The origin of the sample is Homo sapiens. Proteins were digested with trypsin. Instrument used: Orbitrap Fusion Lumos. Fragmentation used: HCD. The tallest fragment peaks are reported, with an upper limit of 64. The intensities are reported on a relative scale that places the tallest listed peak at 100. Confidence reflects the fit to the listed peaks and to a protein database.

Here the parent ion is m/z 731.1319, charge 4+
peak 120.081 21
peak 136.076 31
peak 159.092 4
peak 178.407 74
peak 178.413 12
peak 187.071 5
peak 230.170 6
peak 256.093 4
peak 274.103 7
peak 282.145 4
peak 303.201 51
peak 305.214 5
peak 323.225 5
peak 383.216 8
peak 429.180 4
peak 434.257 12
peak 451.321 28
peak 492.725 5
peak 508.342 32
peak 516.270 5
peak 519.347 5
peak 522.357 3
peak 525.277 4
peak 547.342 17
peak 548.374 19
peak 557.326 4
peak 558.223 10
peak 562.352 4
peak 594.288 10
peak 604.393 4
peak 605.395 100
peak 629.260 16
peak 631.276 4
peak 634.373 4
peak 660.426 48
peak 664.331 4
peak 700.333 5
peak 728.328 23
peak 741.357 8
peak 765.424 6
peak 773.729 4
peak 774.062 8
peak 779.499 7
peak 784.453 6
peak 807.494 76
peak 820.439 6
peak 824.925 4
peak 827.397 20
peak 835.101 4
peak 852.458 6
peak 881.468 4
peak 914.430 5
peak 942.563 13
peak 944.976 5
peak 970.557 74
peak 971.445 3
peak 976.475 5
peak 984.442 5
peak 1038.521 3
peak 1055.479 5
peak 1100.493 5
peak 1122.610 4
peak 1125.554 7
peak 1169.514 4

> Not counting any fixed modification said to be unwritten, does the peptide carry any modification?
Modified: yes (a TMTpro tag on the N-terminus, oxidation on M9, carbamidomethylation on C18 and a TMTpro tag on K21).

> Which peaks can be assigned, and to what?
imm. F 120.081
imm. Y 136.076
int. GE 187.071
int. SGE-H2O 256.093
int. SGE 274.103
int. PPS 282.145
y3^2+ 303.201
whole tag 305.214
y4^2+ 383.216
int. PPSM(ox) 429.180
b1 434.257
y1 451.321
y2 508.342
a2 519.347
b2 547.342
int. PPSM(ox)E 558.223
y3 605.395
int. PPSM(ox)EA 629.260
int. PSM(ox)EAV 631.276
b3 660.426
y4 765.424
a4 779.499
b4 807.494
y13-NH3^2+ 827.397
y5 852.458
a5 942.563
b5 970.557
y16^2+ 976.475
y7 1038.521
y8 1125.554

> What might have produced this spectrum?
(tmtpro)-ELLFYPPSM(ox)EAVVSGESC(cam)PGK(tmtpro) (0.99)

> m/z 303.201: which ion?
m/z 303.201, ion y3^2+, the last 3 residues (PGK), charge 2+.

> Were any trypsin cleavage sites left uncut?
None present.

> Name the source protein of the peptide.
BOS complex subunit NOMO1 (NOMO1, Q15155), residues 771 to 791; number of other genes with the same peptide: 2.

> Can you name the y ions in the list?
y1, y2, y3, y4, y5, y7, y8 and y16.